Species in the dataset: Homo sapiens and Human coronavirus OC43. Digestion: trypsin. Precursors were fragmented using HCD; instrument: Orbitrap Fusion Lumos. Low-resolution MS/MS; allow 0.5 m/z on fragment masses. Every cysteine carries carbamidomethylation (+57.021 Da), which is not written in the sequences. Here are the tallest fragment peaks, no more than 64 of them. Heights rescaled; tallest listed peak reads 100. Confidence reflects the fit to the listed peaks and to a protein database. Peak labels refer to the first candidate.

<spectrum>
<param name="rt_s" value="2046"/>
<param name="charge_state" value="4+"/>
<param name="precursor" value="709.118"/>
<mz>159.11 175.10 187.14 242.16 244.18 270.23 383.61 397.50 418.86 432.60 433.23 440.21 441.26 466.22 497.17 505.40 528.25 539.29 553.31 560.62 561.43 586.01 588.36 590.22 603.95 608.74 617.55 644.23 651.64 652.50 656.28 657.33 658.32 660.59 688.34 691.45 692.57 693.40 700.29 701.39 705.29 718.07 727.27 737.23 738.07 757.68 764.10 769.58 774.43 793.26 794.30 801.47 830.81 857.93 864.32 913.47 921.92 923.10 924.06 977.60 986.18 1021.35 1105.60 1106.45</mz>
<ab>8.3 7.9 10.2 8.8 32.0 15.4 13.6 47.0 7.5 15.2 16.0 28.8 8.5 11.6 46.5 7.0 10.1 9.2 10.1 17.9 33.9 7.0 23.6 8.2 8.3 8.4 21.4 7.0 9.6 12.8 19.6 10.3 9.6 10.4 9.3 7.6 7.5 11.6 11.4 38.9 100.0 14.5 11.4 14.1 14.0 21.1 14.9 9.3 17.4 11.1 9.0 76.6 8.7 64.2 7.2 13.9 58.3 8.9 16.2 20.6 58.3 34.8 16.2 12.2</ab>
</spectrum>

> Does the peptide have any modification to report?
No.

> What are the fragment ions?
  175.10 y1
  561.43 y4
  644.23 y10 2+
  757.68 y12 2+
  505.40 y12 3+
  857.93 y14 2+
  921.92 y15 2+
  1021.35 y17 2+
  270.23 b2
  528.25 b4
  656.28 b5
  397.50 b6 2+
  864.32 b7
  497.17 b8 2+
  617.55 b10 2+
  830.81 b14 2+
  657.33 b5 13C

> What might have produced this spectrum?
* RLEEQHAQQLSLLIAEQEREQER: secure, 99%

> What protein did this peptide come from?
Centriolar coiled-coil protein of 110 kDa (CCP110, O43303, Homo sapiens), residues 658 to 680.